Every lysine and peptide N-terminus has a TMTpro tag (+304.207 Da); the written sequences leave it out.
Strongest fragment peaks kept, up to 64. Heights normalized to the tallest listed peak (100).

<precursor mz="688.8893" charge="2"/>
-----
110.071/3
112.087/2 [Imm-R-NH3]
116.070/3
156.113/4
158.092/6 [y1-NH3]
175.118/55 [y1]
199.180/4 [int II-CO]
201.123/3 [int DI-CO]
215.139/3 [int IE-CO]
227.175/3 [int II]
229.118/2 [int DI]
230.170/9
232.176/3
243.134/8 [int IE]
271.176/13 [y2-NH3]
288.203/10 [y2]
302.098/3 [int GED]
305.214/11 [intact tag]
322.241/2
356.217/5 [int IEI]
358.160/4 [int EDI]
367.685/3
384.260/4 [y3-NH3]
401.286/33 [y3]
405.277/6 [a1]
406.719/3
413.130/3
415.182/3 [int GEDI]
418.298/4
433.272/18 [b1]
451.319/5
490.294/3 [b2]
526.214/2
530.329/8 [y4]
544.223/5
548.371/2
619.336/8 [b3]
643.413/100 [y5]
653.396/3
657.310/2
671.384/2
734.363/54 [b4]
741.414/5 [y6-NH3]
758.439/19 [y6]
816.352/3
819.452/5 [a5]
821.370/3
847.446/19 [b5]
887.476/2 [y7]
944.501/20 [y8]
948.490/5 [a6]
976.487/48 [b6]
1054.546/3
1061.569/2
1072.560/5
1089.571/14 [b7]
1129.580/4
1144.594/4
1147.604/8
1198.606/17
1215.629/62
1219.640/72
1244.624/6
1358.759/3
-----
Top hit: QGEDIEIIR
Reliability: 99%
Elemental formula: C53[13C]7H102N14[15N]2O20
Mass error: +0.6 ppm
Intensity explained: 67%
Bond coverage: 8 of 8
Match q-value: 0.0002
Source protein: FYN-binding protein 1 (Fyb1, O35601)
Residues: 521-529
Measured neutral mass: 1375.764 Da
Residues the ladder does not order: none

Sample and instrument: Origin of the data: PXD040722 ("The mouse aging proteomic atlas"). The biological material was derived from Mus musculus. The sample: strain: C57BL/6J; genotype: wild type; mixed in run: ages 6, 15, 24 and 30 months. For digestion, trypsin was used. Tandem mass spectra were obtained on Orbitrap Fusion Lumos.